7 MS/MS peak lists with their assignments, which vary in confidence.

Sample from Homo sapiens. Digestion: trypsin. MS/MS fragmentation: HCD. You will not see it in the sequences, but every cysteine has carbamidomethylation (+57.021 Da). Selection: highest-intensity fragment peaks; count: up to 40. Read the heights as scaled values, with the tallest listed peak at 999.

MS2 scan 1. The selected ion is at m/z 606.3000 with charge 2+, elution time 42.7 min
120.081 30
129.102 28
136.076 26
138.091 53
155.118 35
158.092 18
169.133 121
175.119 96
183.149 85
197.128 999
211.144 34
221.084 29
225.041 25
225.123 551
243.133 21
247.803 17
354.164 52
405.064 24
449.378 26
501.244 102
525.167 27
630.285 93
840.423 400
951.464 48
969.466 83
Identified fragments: 136.076 -> Imm-Y, 158.092 -> y1-NH3, 175.119 -> y1, 183.149 -> int. PL-CO, 211.144 -> int. PL, 225.123 -> b2-H2O, 243.133 -> b2, 354.164 -> b3-H2O, 501.244 -> y3, 630.285 -> y4, 840.423 -> y6, 969.466 -> y7
Best hit: [+42.0106]-TVEPLEYYR, 99%
Formula: C56H82N12O18; Theoretical neutral mass: 1210.5870 Da; Measured neutral mass: 1210.585 Da

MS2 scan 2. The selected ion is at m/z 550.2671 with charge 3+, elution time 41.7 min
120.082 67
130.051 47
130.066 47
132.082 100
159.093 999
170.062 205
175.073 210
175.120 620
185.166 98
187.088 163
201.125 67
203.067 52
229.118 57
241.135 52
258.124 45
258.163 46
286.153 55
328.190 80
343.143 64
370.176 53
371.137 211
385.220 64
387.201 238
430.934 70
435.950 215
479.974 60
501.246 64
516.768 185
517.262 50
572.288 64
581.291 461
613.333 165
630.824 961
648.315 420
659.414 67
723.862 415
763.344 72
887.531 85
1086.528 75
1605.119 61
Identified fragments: 120.082 -> Imm-F, 159.093 -> Imm-W, 175.073 -> a2, 175.120 -> y1, 201.125 -> int. VE-CO, 203.067 -> b2, 229.118 -> int. VE, 286.153 -> int. ER, 370.176 -> y3-NH3, 371.137 -> b3-H2O, 385.220 -> int. VER, 387.201 -> y3, 501.246 -> y4, 516.768 -> y8^2+, 572.288 -> y9-H2O^2+, 581.291 -> y9^2+, 630.824 -> y10^2+, 648.315 -> y5, 723.862 -> y11^2+, 763.344 -> y6
Best hit: DSWVERLDFNPDR, 99%
Formula: C72H105N21O24; Theoretical neutral mass: 1647.7641 Da; Measured neutral mass: 1647.779 Da

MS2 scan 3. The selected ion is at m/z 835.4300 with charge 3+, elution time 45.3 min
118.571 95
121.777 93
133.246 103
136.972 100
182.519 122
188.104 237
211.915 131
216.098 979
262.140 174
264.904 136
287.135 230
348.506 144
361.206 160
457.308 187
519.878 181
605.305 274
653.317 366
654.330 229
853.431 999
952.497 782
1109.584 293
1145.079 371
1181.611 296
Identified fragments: 188.104 -> a2, 216.098 -> b2, 262.140 -> y2, 287.135 -> b3, 361.206 -> y3, 605.305 -> b11^2+, 653.317 -> y5, 853.431 -> y7, 952.497 -> y8, 1181.611 -> y10
Best hit: NTALETLHQNSITQVSIYEVDK isolated at M+1, 85%
Formula: C108H175N29O39; Theoretical neutral mass: 2502.2602 Da; Measured neutral mass: 2503.268 Da (M+1 peak)

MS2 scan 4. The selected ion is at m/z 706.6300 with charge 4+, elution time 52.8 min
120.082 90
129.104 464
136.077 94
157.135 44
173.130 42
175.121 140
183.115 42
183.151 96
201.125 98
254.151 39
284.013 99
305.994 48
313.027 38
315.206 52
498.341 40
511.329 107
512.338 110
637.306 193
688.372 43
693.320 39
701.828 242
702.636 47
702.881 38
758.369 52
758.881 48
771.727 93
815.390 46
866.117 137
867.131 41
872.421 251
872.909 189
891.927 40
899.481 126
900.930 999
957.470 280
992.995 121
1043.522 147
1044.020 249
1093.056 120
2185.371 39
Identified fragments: 120.082 -> Imm-F, 173.130 -> int. VT-CO, 175.121 -> y1, 183.115 -> int. VT-H2O, 201.125 -> int. VT, 315.206 -> b3, 511.329 -> b5, 512.338 -> b10^2+, 637.306 -> y10^2+, 693.320 -> y11-NH3^2+, 701.828 -> y11^2+, 758.369 -> y12^2+, 771.727 -> y21^3+, 815.390 -> y13^2+, 866.117 -> y24^3+, 872.421 -> y15^2+, 891.927 -> y16-H2O^2+, 900.930 -> y16^2+, 957.470 -> y17^2+, 992.995 -> y18^2+, 1043.522 -> y19^2+, 1044.020 -> y19^2+ isotope, 1093.056 -> y20^2+
Best hit: KVSPVKVTALGGGNLEATFTFMREDR, 99%
Formula: C124H203N35O38S; Theoretical neutral mass: 2822.4749 Da; Measured neutral mass: 2822.491 Da

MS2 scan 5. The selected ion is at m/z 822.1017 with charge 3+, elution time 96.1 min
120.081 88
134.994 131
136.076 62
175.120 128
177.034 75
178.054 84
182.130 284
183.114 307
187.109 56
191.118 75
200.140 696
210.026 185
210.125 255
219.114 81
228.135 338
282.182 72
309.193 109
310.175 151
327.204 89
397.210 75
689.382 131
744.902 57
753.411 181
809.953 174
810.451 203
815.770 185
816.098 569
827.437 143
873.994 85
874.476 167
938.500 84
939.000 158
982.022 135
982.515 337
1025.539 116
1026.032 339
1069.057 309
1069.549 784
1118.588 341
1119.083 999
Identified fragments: 136.076 -> Imm-Y, 175.120 -> y1, 187.109 -> int. VS, 200.140 -> a2, 210.125 -> b2-H2O, 228.135 -> b2, 309.193 -> b3-H2O, 310.175 -> b3-NH3, 327.204 -> b3, 397.210 -> b4-NH3, 689.382 -> y11^2+, 744.902 -> y12-NH3^2+, 753.411 -> y12^2+, 809.953 -> y13^2+, 810.451 -> y13^2+ isotope, 816.098 -> p-H2O^3+, 874.476 -> y14^2+, 939.000 -> y15^2+, 982.515 -> y16^2+, 1026.032 -> y17^2+, 1069.549 -> y18^2+, 1119.083 -> y19^2+
Best hit: QVVSSSEQ[+0.9840]LQSYQAEIIELRR, 90%
Formula: C105H174N30O38; Theoretical neutral mass: 2463.2605 Da; Measured neutral mass: 2463.283 Da

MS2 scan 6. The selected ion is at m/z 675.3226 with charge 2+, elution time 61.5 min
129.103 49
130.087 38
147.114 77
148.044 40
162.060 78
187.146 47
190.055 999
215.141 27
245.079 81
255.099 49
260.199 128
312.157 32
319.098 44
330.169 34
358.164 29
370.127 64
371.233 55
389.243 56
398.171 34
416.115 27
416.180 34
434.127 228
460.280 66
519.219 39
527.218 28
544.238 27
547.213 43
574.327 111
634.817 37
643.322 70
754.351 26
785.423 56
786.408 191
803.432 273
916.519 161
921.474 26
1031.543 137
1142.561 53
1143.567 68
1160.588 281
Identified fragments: 129.103 -> y1-H2O, 130.087 -> y1-NH3, 147.114 -> y1, 162.060 -> a1, 190.055 -> b1, 245.079 -> int. ED, 255.099 -> b2-CH4SO, 260.199 -> y2, 319.098 -> b2, 358.164 -> int. EDI, 370.127 -> b3-CH4SO, 371.233 -> y3-H2O, 389.243 -> y3, 416.115 -> b3-H2O, 416.180 -> int. TNAE, 434.127 -> b3, 460.280 -> y4, 519.219 -> a4, 547.213 -> b4, 574.327 -> y5, 643.322 -> p-CH4SO^2+, 785.423 -> y7-H2O, 786.408 -> y7-NH3, 803.432 -> y7, 916.519 -> y8, 1031.543 -> y9, 1143.567 -> y10-NH3, 1160.588 -> y10
Best hit: [+42.0106]-M[+15.9949]EDIQTNAELK, 99%
Formula: C55H92N14O23S; Theoretical neutral mass: 1348.6180 Da; Measured neutral mass: 1348.631 Da

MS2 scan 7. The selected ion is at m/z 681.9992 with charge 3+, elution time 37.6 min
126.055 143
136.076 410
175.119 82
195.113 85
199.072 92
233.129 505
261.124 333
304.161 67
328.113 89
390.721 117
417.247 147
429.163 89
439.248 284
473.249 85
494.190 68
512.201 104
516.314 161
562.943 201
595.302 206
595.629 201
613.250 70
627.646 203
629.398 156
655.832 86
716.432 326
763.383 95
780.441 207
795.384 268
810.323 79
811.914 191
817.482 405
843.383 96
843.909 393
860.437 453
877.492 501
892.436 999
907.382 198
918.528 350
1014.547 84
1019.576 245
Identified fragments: 136.076 -> Imm-Y, 175.119 -> y1, 195.113 -> int. PP, 233.129 -> a2, 261.124 -> b2, 390.721 -> y7^2+, 439.248 -> y8^2+, 473.249 -> y4, 562.943 -> y15^3+, 627.646 -> y17^3+, 763.383 -> y14-CH4SO^2+, 780.441 -> y7, 795.384 -> y14^2+, 811.914 -> y15-CH4SO^2+, 843.909 -> y15^2+, 860.437 -> y16-CH4SO^2+, 877.492 -> y8, 892.436 -> y16^2+, 1014.547 -> y9
Best hit: YPPPPM[+15.9949]AMEHPPPLPNSR, 45%; alternatively YPPPPMAM[+15.9949]EHPPPLPNSR, 45%
The peaks do not settle the modification site.
Measured neutral mass: 2042.976 Da